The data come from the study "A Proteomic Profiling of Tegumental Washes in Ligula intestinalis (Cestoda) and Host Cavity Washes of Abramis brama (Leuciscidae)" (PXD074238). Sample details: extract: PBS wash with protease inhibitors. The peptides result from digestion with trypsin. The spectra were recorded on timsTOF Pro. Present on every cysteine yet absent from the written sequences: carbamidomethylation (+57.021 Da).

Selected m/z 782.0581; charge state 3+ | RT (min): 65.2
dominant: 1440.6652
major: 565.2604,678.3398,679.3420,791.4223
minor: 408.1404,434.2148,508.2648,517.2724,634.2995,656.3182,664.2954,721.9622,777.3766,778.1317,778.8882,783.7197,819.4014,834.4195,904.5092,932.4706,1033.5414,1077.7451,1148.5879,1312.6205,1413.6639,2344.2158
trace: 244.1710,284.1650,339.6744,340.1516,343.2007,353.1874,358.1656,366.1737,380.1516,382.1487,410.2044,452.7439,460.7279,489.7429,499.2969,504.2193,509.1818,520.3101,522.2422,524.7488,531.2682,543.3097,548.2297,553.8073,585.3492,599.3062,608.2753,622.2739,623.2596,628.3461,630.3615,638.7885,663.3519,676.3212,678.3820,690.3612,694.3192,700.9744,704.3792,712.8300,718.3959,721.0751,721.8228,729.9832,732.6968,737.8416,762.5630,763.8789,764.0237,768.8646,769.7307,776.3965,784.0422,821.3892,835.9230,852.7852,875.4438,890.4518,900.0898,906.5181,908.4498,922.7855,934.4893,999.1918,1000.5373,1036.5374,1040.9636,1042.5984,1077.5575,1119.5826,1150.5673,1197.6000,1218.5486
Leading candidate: IPIHNEDITYDELLLMMQR, 99%
PTMs: none; Formula: C103H166N26O32S2; Mass error: -3.3 ppm; Intensity explained: 51%; Bonds covered: 11 of 18; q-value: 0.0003
Ion assignments: 1440.6652: b(12)+ | 565.2604: y(4)+ | 678.3398: y(5)+ | 791.4223: y(6)+ | 434.2148: y(3)+ | 904.5092: y(7)+ | 508.2648: b(9)-H2O++ | 1148.5879: y(9)+ | 777.3766: b(13)++ | 656.3182: b(11)++ | 932.4706: b(8)+ | 408.1404: internal-YDE | 517.2724: b(9)++ | 819.4014: b(7)+ | 1033.5414: b(9)+ | 410.2044: b(7)++ | 890.4518: b(15)++ | 548.2297: y(4)-NH3+ | 704.3792: b(6)+ | 768.8646: b(13)-NH3++ | 339.6744: y(5)++ | 776.3965: precursor-NH3+++